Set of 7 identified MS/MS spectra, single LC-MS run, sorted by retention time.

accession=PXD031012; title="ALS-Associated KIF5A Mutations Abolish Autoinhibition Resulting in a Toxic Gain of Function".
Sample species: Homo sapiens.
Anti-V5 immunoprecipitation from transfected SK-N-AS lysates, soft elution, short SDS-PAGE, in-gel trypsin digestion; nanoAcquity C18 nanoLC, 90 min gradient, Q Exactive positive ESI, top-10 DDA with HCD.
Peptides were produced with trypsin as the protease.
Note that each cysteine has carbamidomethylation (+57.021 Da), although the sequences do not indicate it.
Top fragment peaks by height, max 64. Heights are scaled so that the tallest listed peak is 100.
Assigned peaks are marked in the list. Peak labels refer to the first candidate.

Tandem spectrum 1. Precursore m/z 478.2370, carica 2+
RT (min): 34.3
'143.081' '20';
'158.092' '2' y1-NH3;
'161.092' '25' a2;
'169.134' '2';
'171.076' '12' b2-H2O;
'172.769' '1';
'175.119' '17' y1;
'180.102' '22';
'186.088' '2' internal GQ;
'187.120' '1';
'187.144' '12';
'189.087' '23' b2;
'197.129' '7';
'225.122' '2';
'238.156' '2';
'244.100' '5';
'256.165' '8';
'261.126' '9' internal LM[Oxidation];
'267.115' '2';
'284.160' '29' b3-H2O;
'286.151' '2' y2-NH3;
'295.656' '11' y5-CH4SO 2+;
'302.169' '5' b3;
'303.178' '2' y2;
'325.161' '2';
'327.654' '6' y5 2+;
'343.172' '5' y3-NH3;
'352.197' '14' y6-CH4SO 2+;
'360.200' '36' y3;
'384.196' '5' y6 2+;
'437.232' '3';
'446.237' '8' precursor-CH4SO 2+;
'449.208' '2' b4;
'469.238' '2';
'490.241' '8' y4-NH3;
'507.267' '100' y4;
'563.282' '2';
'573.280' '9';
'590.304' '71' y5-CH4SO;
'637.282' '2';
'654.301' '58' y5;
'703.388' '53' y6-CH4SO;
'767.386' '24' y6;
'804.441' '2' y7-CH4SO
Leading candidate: STLM[Oxidation]FGQR
Reliability: high
Molecular formula: C40H66N12O13S
Theoretical neutral mass: 954.4593 Da
Error: +0.2 ppm
Backbone bonds with an ion: 6 of 7
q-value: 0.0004
Measured neutral mass: 954.459 Da
Stretches of unproven order: S1-T2

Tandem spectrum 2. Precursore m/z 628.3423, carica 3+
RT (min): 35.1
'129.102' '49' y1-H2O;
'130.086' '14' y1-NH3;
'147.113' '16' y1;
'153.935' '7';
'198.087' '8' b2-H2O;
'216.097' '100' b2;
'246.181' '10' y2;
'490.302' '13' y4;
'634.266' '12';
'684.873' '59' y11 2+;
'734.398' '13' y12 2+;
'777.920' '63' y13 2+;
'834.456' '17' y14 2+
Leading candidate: TNLSVHEDKNRVPFVK
Reliability: fairly high
Molecular formula: C83H135N25O25
Theoretical neutral mass: 1882.0061 Da
Error: -0.5 ppm
Backbone bonds with an ion: 7 of 15
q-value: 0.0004
Organism: Homo sapiens
Measured neutral mass: 1882.005 Da
Stretches of unproven order: T1-N2, H6-V12, P13-F14

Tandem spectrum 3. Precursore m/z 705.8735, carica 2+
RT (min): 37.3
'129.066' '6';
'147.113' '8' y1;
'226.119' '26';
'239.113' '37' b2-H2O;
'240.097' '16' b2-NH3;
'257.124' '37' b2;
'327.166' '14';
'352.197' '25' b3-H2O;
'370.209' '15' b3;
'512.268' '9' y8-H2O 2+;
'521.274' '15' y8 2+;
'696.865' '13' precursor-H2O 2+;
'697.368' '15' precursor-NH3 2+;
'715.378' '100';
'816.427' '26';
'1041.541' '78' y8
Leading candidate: QQLQLM[Oxidation]QSKYK
Reliability: fairly high
Molecular formula: C61H103N17O19S
Theoretical neutral mass: 1409.7337 Da
Error: -0.9 ppm
Backbone bonds with an ion: 3 of 10
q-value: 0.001
Organism: Homo sapiens
Measured neutral mass: 1409.732 Da
Stretches of unproven order: Q4-Y10

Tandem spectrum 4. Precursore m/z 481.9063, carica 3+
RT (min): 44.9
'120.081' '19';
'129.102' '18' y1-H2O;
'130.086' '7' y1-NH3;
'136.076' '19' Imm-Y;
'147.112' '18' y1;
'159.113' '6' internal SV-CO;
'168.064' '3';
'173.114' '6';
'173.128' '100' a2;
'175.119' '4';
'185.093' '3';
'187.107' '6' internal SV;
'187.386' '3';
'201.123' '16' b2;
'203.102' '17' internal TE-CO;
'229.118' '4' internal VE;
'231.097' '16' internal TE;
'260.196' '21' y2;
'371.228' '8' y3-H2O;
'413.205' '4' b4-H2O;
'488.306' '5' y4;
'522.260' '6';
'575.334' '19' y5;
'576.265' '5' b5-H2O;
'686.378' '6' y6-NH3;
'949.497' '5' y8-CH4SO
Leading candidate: SLTEYM[Oxidation]QSVELK
Reliability: fairly high
Molecular formula: C62H102N14O23S
Theoretical neutral mass: 1442.6963 Da
Error: +0.5 ppm
Backbone bonds with an ion: 5 of 11
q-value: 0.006
Organism: Homo sapiens
Measured neutral mass: 1442.697 Da
Stretches of unproven order: S1-L2, T3-Q7, V9-E10

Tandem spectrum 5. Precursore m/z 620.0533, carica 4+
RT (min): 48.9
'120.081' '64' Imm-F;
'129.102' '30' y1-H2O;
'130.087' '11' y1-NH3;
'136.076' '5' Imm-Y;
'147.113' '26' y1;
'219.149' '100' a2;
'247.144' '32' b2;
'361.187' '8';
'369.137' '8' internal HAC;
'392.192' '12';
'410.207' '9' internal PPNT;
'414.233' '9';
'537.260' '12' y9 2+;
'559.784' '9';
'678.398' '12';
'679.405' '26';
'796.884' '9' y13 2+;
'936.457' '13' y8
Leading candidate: VFPPNTTQEQVYHACAM[Oxidation]QIVK
Reliability: fairly high
Molecular formula: C109H169N29O33S2
Theoretical neutral mass: 2476.1879 Da
Error: -1.5 ppm
Backbone bonds with an ion: 5 of 20
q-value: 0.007
Organism: Homo sapiens
Measured neutral mass: 2476.184 Da
Stretches of unproven order: V1-F2, P3-Q8, E9-Y12, A14-V20

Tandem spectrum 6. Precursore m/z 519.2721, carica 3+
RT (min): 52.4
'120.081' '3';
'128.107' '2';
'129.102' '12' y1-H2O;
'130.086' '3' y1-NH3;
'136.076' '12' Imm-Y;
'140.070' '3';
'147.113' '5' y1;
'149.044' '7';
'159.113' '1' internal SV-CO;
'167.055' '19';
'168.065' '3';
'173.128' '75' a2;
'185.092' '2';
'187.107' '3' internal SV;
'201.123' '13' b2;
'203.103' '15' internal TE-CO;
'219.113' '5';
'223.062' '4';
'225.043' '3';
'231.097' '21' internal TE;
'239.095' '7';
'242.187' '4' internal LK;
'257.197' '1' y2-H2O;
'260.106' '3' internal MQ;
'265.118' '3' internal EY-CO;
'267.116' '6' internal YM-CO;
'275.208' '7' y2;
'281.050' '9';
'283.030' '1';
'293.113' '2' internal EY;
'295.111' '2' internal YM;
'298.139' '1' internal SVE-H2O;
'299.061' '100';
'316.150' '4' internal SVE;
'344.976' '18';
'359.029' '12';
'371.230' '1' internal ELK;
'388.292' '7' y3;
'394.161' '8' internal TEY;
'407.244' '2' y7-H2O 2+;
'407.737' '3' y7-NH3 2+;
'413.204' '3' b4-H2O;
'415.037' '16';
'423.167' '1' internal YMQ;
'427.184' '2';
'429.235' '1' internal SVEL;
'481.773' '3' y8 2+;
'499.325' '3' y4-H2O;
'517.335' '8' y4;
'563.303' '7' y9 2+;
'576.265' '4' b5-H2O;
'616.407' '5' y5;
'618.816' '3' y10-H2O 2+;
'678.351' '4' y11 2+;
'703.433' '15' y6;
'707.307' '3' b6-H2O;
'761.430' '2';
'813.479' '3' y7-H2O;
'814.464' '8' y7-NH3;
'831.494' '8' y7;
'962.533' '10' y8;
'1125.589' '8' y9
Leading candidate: SLTEYMQSVELKK
Reliability: high
Molecular formula: C68H114N16O23S
Theoretical neutral mass: 1554.7963 Da
Error: -1.2 ppm
Backbone bonds with an ion: 10 of 12
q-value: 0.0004
Organism: Homo sapiens
Measured neutral mass: 1554.794 Da
Stretches of unproven order: S1-L2, T3-E4

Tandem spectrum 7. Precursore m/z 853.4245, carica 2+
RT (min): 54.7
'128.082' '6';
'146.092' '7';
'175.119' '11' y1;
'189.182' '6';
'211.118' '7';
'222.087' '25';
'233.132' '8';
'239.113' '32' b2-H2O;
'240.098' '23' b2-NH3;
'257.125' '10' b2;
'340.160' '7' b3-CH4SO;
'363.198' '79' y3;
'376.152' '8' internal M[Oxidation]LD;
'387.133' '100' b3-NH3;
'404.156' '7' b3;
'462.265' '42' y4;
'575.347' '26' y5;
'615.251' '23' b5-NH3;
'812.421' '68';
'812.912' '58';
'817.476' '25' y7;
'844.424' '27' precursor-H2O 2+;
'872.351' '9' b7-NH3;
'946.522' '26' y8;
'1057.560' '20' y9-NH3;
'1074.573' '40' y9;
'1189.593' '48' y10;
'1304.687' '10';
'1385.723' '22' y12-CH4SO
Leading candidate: QQM[Oxidation]LDQEELLVSTR
Reliability: high
Molecular formula: C70H120N20O27S
Theoretical neutral mass: 1704.8353 Da
Error: -0.5 ppm
Backbone bonds with an ion: 10 of 13
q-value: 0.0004
Organism: Homo sapiens
Measured neutral mass: 1704.834 Da
Stretches of unproven order: E8-L9, S12-T13